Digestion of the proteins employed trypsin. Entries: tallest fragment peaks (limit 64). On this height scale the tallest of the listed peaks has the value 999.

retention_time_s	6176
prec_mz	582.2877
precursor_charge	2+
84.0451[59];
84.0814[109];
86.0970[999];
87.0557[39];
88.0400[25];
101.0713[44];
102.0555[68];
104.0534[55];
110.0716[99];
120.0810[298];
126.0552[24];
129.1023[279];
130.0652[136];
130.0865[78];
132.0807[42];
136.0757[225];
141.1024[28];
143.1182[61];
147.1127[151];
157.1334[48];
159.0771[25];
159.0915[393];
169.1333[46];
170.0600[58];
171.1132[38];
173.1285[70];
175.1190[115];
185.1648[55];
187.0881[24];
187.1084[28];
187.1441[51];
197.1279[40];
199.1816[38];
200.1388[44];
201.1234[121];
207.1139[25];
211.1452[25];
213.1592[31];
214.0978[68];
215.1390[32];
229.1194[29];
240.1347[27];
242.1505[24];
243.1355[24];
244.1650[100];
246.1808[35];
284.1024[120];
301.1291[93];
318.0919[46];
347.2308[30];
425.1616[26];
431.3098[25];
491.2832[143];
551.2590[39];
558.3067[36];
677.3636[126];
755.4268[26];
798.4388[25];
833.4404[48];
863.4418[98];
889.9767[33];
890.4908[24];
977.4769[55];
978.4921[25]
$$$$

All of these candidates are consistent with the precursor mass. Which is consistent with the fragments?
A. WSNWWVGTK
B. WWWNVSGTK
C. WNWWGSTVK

Candidate C. Count the b and y ions that match: 2 for A, 3 for B and 8 for C.

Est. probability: 99%
What each peak is:
y1 147.1127
y2 246.1808
y3 347.2308
y5 491.2832
y6 677.3636
y7 863.4418
y8 977.4769
b2 301.1291
y1-18 129.1023
y1-17 130.0865
b2-17 284.1024
immonium K-17 84.0814
immonium N 87.0557
immonium W 159.0915